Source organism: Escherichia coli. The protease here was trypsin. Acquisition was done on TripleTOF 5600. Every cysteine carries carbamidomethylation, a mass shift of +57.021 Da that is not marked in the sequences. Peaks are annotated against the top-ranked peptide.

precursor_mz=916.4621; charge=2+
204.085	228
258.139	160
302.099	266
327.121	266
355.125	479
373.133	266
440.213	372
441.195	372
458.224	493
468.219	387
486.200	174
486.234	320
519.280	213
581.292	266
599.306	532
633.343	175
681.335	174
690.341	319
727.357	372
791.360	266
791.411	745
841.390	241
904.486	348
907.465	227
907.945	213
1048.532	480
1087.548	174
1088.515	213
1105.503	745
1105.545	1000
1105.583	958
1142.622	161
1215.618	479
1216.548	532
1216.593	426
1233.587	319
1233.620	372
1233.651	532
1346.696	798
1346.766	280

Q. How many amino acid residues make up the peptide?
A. 19 residues long.

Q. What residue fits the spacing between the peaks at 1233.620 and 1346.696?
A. The peaks are 113.076 apart, matching leucine or isoleucine (L/I) with residue mass 113.084.

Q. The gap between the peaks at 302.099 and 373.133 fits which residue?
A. Taking the difference yields 71.034, in agreement with alanine (A), residue mass 71.037.

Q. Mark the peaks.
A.
1105.55 → y12+
1346.70 → y14+
599.31 → b6+
1048.53 → y11+
355.13 → b4-H2O+
1215.62 → y13-H2O+
1216.59 → y13-NH3+
727.36 → b7+
1233.62 → y13+
904.49 → y9+
690.34 → y7+
302.10 → b3+
373.13 → b4+
581.29 → b6-H2O+
841.39 → b9+
907.47 → parent-H2O++
519.28 → y5+
907.95 → parent-NH3++
1088.52 → y12-NH3+
1087.55 → y12-H2O+

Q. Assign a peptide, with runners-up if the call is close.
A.
#1 EGDALLQGGSLTGNGSVEK (confidence 99%)

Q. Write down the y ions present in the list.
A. y5, y7, y9, y11, y12, y13 and y14.